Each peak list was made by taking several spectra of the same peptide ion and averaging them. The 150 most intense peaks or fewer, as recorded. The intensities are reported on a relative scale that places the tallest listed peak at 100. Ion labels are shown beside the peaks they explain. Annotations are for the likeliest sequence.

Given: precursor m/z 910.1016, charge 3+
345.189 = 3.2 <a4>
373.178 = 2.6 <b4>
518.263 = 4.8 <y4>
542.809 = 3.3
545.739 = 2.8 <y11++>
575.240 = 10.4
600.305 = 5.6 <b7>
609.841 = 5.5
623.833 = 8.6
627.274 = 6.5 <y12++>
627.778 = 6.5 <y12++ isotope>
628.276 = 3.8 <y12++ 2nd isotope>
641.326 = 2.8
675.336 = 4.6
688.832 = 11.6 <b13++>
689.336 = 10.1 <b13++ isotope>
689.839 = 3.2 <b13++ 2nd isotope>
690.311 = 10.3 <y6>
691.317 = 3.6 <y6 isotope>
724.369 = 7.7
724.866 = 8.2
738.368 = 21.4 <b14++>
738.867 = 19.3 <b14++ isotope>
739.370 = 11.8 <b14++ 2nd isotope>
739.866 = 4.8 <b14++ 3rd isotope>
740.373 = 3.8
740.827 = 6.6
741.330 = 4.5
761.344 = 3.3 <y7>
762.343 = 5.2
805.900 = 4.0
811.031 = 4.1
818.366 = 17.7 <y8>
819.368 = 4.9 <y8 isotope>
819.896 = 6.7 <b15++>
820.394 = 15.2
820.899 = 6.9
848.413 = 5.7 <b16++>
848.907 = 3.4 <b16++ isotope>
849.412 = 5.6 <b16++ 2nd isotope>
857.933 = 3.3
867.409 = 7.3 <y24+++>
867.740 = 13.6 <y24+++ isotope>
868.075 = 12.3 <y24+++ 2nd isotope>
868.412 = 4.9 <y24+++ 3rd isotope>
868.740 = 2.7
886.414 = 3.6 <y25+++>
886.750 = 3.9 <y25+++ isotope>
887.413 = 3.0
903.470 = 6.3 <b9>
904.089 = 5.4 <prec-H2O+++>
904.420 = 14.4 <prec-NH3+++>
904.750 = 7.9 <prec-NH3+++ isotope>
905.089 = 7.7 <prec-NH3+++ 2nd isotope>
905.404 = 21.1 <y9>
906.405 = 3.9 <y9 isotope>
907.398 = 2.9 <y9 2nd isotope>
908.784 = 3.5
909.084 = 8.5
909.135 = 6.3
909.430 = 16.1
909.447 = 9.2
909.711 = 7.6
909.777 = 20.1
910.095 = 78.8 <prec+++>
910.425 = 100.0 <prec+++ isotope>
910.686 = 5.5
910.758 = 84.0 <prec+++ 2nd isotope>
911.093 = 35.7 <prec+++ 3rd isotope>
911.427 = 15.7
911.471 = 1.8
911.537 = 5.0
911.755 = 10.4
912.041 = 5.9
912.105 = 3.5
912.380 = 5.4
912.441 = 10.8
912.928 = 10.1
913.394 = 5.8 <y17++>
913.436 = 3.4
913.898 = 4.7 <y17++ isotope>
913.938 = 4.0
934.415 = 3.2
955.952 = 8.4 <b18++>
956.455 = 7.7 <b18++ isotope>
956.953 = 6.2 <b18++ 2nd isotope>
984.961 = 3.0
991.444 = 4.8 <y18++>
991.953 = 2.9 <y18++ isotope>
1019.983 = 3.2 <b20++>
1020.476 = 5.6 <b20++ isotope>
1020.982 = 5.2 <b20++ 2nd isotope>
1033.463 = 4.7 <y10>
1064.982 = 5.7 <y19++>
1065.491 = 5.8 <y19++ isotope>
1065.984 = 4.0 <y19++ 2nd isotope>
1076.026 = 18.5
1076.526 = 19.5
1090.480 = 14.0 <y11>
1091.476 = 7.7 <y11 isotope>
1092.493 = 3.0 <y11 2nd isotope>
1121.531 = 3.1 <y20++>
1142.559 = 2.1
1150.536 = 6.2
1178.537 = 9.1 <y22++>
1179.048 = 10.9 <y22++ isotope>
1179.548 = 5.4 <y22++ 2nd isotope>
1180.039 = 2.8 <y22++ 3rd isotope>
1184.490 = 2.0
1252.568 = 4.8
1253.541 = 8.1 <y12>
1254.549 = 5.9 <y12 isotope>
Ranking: {"AGPFGGIFRPDNFVYGQSGAGN[Deamidated]NWAK": 0.80, "AGPFGGIFRPDNFVYGQSGAGNN[Deamidated]WAK": 0.15}
The site of the modification is ambiguous.

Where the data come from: The sample comes from Zea mays. Fragmentation mode: CID.